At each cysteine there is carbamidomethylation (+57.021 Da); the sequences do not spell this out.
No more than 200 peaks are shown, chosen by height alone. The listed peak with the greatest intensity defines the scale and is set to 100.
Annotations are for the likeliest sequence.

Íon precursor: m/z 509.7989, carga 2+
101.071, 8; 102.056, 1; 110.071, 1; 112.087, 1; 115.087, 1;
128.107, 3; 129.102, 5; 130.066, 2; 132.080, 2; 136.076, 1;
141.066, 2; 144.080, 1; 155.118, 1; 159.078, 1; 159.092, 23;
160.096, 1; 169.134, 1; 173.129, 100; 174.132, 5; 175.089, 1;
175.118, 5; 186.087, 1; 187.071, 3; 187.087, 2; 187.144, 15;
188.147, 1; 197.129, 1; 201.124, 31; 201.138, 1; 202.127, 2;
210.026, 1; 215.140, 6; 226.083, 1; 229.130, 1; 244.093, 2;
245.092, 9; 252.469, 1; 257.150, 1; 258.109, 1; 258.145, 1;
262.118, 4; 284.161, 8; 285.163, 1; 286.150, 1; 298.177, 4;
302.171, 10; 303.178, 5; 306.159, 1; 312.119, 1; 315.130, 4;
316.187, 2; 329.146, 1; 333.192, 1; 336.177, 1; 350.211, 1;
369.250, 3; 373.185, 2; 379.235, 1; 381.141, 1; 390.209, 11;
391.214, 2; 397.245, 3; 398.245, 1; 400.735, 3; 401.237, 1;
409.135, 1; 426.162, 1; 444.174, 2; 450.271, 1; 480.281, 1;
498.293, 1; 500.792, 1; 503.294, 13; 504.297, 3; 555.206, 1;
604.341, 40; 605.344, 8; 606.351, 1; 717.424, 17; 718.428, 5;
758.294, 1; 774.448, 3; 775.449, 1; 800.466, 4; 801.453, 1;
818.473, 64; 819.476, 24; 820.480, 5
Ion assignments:
ion	m/z
imm(R-NH3)	112.087
a2	173.129
a2 iso1	174.132
y1	175.118
int. TL-CO	187.144
int. TL-CO iso1	188.147
int. TL-H2O	197.129
b2	201.124
b2 iso1	202.127
int. TL	215.140
y2-NH3	229.130
int. ISG	258.145
b3-H2O	284.161
b3-H2O iso1	285.163
y3-NH3	286.150
int. TLT-H2O	298.177
b3	302.171
y3	303.178
int. TLT	316.187
y7-H2O++	350.211
y4-NH3	373.185
y4	390.209
y4 iso1	391.214
b4-H2O	397.245
b4-H2O iso1	398.245
y8-H2O++	400.735
y8-H2O++ iso1	401.237
y9-H2O++	450.271
b5-H2O	498.293
precursor-H2O++	500.792
y5	503.294
y5 iso1	504.297
y6	604.341
y6 iso1	605.344
y6 iso2	606.351
y7	717.424
y7 iso1	718.428
y8-H2O	800.466
y8-NH3	801.453
y8	818.473
y8 iso1	819.476
y8 iso2	820.480
Candidates:
* TVTLTISGAR (very high)
Modifications: none
Formula: C43H79N13O15
Share of listed intensity explained: 81%
Backbone bonds with an ion: 7 of 9
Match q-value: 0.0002

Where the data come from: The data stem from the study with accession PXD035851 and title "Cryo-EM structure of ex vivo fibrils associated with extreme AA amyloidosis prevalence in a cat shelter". The sample derives from Felis catus. Experimental condition: strain: domestic short hair; material: kidney; health: AA amyloidosis with renal failure; setting: animal shelter. Protein digestion was performed with trypsin. The fragmentation method was HCD, and the measurements were made on Q Exactive.